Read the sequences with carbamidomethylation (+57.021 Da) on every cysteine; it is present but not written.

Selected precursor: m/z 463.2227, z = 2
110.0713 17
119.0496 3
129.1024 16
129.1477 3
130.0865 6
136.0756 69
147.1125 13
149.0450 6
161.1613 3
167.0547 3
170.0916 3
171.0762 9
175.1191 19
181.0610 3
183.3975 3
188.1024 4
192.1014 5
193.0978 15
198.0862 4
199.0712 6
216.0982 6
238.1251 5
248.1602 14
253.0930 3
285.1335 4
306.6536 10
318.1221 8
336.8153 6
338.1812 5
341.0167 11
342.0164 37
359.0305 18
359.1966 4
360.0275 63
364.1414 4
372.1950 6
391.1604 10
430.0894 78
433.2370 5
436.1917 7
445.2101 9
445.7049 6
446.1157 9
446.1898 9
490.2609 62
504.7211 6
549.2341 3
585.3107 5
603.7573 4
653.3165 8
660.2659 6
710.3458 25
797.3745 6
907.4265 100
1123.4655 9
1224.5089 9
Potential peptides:
- QSGYGGQTK, probability 99%
Modified residues: none
Cleavages seen: 7 of 8
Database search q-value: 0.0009
Stretches of unproven order: G6-Q7
Labelled peaks:
mz,ion
129.1024,y1-H2O
130.0865,y1-NH3
136.0756,Y immonium
147.1125,y1
188.1024,a2
198.0862,b2-H2O
199.0712,b2-NH3
216.0982,b2
248.1602,y2
359.1966,y3-NH3
433.2370,y4
490.2609,y5
653.3165,y6
660.2659,b7-H2O
710.3458,y7
797.3745,y8

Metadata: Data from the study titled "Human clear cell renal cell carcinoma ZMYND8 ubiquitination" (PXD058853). The specimen is from Homo sapiens. Recorded for this sample: strain: HEK293T; material: cell lysate immunoprecipitate; genotype: overexpression of tagged ZMYND8, ubiquitin and SPOP. Digest: trypsin. Recorded on LTQ Orbitrap Elite. Multiply charged fragments may be listed at their singly charged m/z, since the data were charge-deconvoluted.